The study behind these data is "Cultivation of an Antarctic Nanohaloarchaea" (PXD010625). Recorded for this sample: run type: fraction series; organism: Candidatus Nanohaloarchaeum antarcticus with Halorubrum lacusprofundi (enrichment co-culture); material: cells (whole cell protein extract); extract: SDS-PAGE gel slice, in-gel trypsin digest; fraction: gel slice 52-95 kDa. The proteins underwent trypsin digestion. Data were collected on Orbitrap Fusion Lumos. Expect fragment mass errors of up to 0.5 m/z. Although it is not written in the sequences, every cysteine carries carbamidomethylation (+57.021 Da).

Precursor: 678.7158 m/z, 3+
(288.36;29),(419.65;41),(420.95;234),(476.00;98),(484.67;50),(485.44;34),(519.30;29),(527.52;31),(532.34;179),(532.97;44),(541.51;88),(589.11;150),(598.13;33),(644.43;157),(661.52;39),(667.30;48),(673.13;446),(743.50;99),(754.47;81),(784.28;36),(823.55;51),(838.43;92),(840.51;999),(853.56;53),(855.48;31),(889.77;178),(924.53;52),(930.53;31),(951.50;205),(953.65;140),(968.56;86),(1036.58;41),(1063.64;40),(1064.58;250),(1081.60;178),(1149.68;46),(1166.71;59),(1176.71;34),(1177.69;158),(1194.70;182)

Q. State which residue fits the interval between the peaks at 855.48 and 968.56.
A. A gap of 113.08 fits leucine or isoleucine (L/I), residue mass 113.08.

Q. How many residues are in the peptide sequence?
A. Length: 17 residues.

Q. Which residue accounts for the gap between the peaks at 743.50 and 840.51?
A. Measured gap 97.01 versus residue mass 97.05: a match to proline (P).

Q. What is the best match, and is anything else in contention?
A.
#1 QQTDRPELLLPVINEIR 99%

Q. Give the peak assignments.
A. y2 = 288.36; y5 = 644.43; y6 = 743.50; y7 = 840.51; y7(2+) = 420.95; y8 = 953.65; y15(2+) = 889.77; b7 = 855.48; b8 = 968.56; b8(2+) = 484.67; b9 = 1081.60; b9(2+) = 541.51; b10 = 1194.70; b10(2+) = 598.13; b16(2+) = 930.53; y7-NH3 = 823.55; b7-NH3 = 838.43; b8-NH3 = 951.50; b8-H2O(2+) = 476.00; b9-H2O = 1063.64; b9-NH3 = 1064.58; b9-H2O(2+) = 532.34; b10-H2O = 1176.71; b10-NH3 = 1177.69; b10-H2O(2+) = 589.11; parent-H2O(3+) = 673.13

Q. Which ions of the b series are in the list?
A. b7, b8, b9, b10 and b16.

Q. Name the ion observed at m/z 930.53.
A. m/z 930.53 is identified as b16(2+), representing the first 16 residues (QQTDRPELLLPVINEI), charge 2+.

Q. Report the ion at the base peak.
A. The peak at m/z 840.51 is the ion y7, which here means the last 7 residues (PVINEIR), charge 1+.